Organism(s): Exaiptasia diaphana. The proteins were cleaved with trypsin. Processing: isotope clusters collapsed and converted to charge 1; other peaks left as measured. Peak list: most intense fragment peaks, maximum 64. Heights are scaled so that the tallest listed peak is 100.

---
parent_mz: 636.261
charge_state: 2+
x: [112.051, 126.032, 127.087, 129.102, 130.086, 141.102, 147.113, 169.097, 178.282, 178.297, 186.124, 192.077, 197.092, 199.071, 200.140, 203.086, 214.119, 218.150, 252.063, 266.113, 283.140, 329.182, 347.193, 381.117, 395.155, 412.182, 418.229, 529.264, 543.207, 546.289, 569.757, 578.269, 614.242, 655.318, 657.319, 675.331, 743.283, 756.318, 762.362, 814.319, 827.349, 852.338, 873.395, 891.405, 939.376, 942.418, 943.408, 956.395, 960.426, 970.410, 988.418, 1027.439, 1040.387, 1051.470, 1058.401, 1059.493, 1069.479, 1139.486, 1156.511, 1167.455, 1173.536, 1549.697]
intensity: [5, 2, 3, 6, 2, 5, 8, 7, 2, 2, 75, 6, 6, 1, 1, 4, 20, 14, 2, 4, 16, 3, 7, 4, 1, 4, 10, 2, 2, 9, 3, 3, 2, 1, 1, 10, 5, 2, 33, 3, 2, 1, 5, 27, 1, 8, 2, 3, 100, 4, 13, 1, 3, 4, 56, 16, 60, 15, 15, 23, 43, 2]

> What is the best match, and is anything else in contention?
1. NVS(ph)ESEQAEAK [0.99]

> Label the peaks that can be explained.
{"y1-H2O": 129.102, "y1-NH3": 130.086, "y1": 147.113, "a2": 186.124, "b2-NH3": 197.092, "y2-H2O": 200.140, "b2": 214.119, "y2": 218.150, "b3-H3PO4": 283.140, "y3-H2O": 329.182, "y3": 347.193, "b3": 381.117, "b4-H3PO4": 412.182, "y4": 418.229, "y5-NH3": 529.264, "y5": 546.289, "y6-H2O": 657.319, "y6": 675.331, "b7-H3PO4": 756.318, "y7": 762.362, "b8-H3PO4": 827.349, "y8-H2O": 873.395, "y8": 891.405, "b9-H3PO4": 956.395, "y9-H3PO4": 960.426, "b10-H3PO4": 1027.439, "y9-H2O": 1040.387, "y9": 1058.401, "y10-H3PO4": 1059.493}

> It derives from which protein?
Disease resistance R13L4/SHOC-2-like LRR domain-containing protein (A0A913X8R9), residues 254 to 264.

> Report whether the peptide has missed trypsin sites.
Missed cleavages: none.

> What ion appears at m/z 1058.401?
The ion y9 accounts for m/z 1058.401: the last 9 residues (SESEQAEAK), charge 1+.

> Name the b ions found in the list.
b2 and b3.